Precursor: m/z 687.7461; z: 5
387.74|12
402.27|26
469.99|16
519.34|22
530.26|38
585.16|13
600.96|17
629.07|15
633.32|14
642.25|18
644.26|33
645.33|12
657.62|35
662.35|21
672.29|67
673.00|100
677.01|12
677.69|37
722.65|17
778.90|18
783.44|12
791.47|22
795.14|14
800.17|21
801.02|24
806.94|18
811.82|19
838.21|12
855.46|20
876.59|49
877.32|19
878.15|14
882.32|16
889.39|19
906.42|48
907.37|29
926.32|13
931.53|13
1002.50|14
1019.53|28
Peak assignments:
mz,ion
402.27,y3
530.26,y4
644.26,y5
645.33,y5 M+1
677.01,y11^2+
791.47,y6
889.39,y7-NH3
906.42,y7
907.37,y7 M+1
1002.50,y8-NH3
1019.53,y8
Peptide call: QTVEAM[Oxidation]KTILDDLRAEDHFSVIDFNQNIR
Confidence in the match: fairly confident, 85%
Modified residues: oxidation on M6
Chemical formula: C148H236N42O50S
Calculated mass: 3433.6936 Da
Intensity explained: 29%
Source protein: Inter-alpha-trypsin inhibitor heavy chain H2 (ITIH2, P19823)
Location: 328-356
Measured neutral mass: 3433.694 Da

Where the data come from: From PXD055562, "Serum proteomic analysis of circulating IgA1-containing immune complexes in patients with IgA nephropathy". The origin of the sample is Homo sapiens. Sample details: material: blood serum; extract: monomeric IgA1 fraction. The proteins had been digested by trypsin. Data acquired on LTQ Orbitrap Velos. Fragment m/z values are accurate only to about 0.5.